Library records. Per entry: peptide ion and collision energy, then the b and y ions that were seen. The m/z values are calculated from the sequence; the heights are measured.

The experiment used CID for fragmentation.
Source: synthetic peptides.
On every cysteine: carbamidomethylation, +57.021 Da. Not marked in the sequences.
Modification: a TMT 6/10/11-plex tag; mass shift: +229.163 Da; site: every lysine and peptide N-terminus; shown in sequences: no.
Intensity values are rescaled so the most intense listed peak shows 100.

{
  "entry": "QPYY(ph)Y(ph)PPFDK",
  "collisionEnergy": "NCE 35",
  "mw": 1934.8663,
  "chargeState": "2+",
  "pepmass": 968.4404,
  "ms2": [[358.2288, 100, "b1+"], [376.2757, 82, "y1+"], [455.2816, 2, "b2+"], [491.3027, 15, "y2+"], [618.3448, 13, "b3+"], [638.3711, 6, "y3+"], [659.7716, 3, "y7++"], [735.4238, 10, "y4+"], [741.3033, 2, "y8++"], [789.8297, 19, "y9++"], [832.4766, 71, "y5+"], [861.3745, 12, "b4+"], [1075.5062, 12, "y6+"], [1104.4042, 46, "b5+"], [1201.4569, 5, "b6+"], [1298.5098, 2, "b7+"], [1318.5359, 9, "y7+"], [1445.5781, 12, "b8+"], [1481.5992, 49, "y8+"], [1560.6051, 62, "b9+"], [1578.6520, 96, "y9+"]]
}

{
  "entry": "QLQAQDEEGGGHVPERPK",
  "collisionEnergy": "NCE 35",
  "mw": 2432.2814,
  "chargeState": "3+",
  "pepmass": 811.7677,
  "ms2": [[315.2184, 10, "y3++"], [358.2288, 22, "b1+"], [376.2757, 8, "y1+"], [428.2661, 18, "y5++"], [471.3128, 14, "b2+"], [473.3285, 20, "y2+"], [477.8003, 6, "y6++"], [546.3298, 12, "y7++"], [574.8405, 10, "y8++"], [599.3714, 22, "b3+"], [603.3513, 8, "y9++"], [629.4296, 16, "y3+"], [631.8620, 35, "y10++"], [670.4086, 14, "b4+"], [696.3833, 31, "y11++"], [740.3549, 100, "b12++"], [758.4722, 47, "y4+"], [760.9046, 94, "y12++"], [789.8891, 43, "b13++"], [798.4671, 27, "b5+"], [818.4180, 4, "y13++"], [838.4155, 18, "b14++"], [855.5250, 90, "y5+"], [882.4473, 6, "y14++"], [902.9368, 6, "b15++"], [913.4941, 47, "b6+"], [917.9659, 31, "y15++"], [954.5934, 14, "y6+"], [980.9874, 14, "b16++"], [981.9952, 16, "y16++"], [1038.5372, 43, "y17++"], [1042.5366, 16, "b7+"], [1091.6523, 6, "y7+"], [1171.5792, 16, "b8+"], [1262.7167, 4, "y10+"], [1285.6222, 4, "b10+"], [1342.6437, 14, "b11+"], [1479.7025, 4, "b12+"], [1578.7710, 6, "b13+"]]
}

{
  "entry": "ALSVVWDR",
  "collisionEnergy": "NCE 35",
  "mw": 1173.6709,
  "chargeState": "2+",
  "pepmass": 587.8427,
  "ms2": [[175.1190, 23, "y1+"], [290.1459, 3, "y2+"], [301.2073, 21, "b1+"], [414.2914, 20, "b2+"], [476.2252, 7, "y3+"], [501.3234, 21, "b3+"], [575.2936, 8, "y4+"], [600.3918, 39, "b4+"], [674.3621, 7, "y5+"], [699.4603, 80, "b5+"], [761.3940, 24, "y6+"], [874.4781, 28, "y7+"], [885.5396, 15, "b6+"], [1000.5665, 100, "b7+"]]
}

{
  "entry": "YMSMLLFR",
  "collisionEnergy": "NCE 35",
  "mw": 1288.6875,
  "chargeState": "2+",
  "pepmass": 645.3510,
  "ms2": [[322.1874, 5, "y2+"], [393.2336, 28, "b1+"], [435.2714, 6, "y3+"], [524.2740, 19, "b2+"], [548.3555, 7, "y4+"], [611.3060, 18, "b3+"], [679.3960, 9, "y5+"], [742.3466, 55, "b4+"], [766.4280, 29, "y6+"], [855.4306, 100, "b5+"], [897.4685, 54, "y7+"], [968.5146, 91, "b6+"], [1115.5831, 27, "b7+"]]
}

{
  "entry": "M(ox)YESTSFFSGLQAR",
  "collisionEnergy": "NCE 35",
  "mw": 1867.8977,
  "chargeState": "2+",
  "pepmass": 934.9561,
  "ms2": [[374.2146, 4, "y3+"], [377.2056, 18, "b1+"], [487.2987, 3, "y4+"], [540.2689, 7, "b2+"], [544.3202, 17, "y5+"], [557.2880, 3, "y10++"], [631.3522, 26, "y6+"], [665.3253, 3, "y12++"], [669.3115, 29, "b3+"], [746.8570, 1, "y13++"], [756.3436, 17, "b4+"], [778.4206, 33, "y7+"], [857.3912, 17, "b5+"], [925.4890, 47, "y8+"], [944.4233, 4, "b6+"], [1012.5211, 46, "y9+"], [1091.4917, 15, "b7+"], [1113.5687, 21, "y10+"], [1200.6007, 100, "y11+"], [1238.5601, 14, "b8+"], [1325.5922, 10, "b9+"], [1329.6433, 32, "y12+"], [1382.6135, 4, "b10+"], [1492.7067, 54, "y13+"], [1495.6976, 10, "b11+"], [1623.7562, 4, "b12+"], [1694.7933, 7, "b13+"]]
}